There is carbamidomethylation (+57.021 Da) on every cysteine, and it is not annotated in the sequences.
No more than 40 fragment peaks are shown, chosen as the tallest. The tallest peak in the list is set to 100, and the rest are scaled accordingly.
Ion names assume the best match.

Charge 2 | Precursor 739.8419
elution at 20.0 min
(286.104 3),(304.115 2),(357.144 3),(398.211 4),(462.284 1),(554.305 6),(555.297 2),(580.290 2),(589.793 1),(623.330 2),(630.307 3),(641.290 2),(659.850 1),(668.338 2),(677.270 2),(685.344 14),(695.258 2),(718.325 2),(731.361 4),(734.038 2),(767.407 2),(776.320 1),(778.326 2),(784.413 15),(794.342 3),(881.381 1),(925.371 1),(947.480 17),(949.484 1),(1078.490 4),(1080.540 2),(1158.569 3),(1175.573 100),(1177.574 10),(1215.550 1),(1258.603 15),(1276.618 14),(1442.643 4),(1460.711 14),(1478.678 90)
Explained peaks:
ion	m/z
b3-H2O+	286.104
b3+	304.115
y3+	398.211
y5+	554.305
y11-NH3++	630.307
b6-H2O+	677.270
y6+	685.344
b6+	695.258
b7-H2O+	776.320
y7+	784.413
b7+	794.342
b8+	925.371
y8+	947.480
y10+	1175.573
y11-H2O+	1258.603
y11+	1276.618
parent+	1478.678
Candidate: DSTPMYVMGVNHK, 99%
Chemical formula: C63H99N17O20S2; Precursor error: -0.1 ppm; Bond coverage: 7 of 12; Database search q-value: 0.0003

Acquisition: The sample material stems from Phytophthora nicotianae. Protease: trypsin. The mass spectrometer used for acquisition was timsTOF Pro.